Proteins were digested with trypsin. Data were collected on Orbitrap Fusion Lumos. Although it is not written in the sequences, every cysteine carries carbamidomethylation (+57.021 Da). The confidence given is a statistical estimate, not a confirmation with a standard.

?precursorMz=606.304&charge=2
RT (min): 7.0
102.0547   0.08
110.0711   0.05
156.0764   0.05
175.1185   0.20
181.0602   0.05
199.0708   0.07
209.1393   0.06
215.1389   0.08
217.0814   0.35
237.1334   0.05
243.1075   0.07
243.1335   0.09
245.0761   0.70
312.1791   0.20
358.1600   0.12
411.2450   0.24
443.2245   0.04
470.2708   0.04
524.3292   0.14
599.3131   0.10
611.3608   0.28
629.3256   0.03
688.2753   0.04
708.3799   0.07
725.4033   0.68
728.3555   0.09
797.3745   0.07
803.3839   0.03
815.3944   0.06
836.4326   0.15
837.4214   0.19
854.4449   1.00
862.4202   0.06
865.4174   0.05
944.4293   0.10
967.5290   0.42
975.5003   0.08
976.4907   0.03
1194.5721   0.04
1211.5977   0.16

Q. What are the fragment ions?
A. y1 +R at 175.1185 | y2 +H at 312.1791 | y3 +V at 411.2450 | y4 +I at 524.3292 | y5 +S at 611.3608 | y6 +N at 725.4033 | y7 +E at 854.4449 | y8 +I at 967.5290 | b2 +DE at 245.0761 | b3 +I at 358.1600 | b6 +ENS at 688.2753 | y6-NH3 at 708.3799 | y7-H2O at 836.4326 | y7-NH3 at 837.4214 | a2 at 217.0814 | precursor at 1211.5977 | internal-VH-CO at 209.1393 | internal-EI-CO at 215.1389 | internal-VH at 237.1334 | internal-EI at 243.1335 | imm(E) at 102.0547 | imm(H) at 110.0711

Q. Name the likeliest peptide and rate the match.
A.
#1 DEIENSIVHR, confident